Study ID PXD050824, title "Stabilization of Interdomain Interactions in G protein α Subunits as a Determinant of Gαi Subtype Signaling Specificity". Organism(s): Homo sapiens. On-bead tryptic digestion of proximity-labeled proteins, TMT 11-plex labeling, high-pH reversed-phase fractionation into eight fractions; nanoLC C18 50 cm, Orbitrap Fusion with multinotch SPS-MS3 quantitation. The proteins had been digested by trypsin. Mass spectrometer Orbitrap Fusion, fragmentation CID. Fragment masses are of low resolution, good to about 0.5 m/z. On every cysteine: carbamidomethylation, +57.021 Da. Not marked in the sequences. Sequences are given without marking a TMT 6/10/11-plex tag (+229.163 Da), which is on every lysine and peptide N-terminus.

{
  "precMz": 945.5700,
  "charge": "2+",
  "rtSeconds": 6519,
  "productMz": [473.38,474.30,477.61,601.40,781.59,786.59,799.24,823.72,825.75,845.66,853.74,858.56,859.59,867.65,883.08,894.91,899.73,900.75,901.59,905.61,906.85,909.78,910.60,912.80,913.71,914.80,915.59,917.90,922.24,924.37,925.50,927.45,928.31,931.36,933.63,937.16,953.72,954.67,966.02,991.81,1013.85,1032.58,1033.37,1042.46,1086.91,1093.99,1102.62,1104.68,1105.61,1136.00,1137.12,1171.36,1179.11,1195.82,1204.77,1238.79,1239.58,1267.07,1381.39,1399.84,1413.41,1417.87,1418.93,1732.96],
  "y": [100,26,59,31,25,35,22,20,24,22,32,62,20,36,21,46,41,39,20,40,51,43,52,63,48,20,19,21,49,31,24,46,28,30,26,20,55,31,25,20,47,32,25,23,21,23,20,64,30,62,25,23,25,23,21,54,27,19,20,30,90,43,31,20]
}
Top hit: VKGDMDISLPK (99%)
Chemical formula: C76[13C]12H151N16[15N]3O23S
Precursor mass error: -0.5 ppm
Cleavages seen: 6 of 10
Organism: Homo sapiens
Measured neutral mass: 1889.125 Da
Order taken from the database: G3-D4, I7-L9, P10-K11
Assigned peaks: y2+ 473.38; b6+ 1104.68; b4+ 858.56; b9+ 1417.87; y5+ 786.59; y7+ 1032.58; b9+ M+1 1418.93; b9-H2O+ 1399.84; b6+ M+1 1105.61; y2+ M+1 474.30; y10++ 781.59; y9+ 1204.77; b4+ M+1 859.59; y6+ 901.59